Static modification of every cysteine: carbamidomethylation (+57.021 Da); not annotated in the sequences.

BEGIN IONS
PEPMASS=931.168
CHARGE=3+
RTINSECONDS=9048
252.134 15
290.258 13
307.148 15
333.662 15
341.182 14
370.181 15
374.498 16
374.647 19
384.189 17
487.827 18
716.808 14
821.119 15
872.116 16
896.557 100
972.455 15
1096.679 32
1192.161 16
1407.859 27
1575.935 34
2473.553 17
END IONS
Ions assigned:
y8+: 896.557
y10+ +SL: 1096.679
y13+ +PTI: 1407.859
y15+ +PA: 1575.935
internal-PAAT: 341.182
internal-PATN: 384.189
Top candidate: (+42.01)-SEPATNPAATSFPAPTISLPLGLEVLR [60%]
Neutral mass: 2790.482 Da

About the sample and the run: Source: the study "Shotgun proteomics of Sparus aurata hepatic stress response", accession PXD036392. Material from Sparus aurata was analysed. Peptides were produced with trypsin as the protease. Instrument of acquisition: Q Exactive.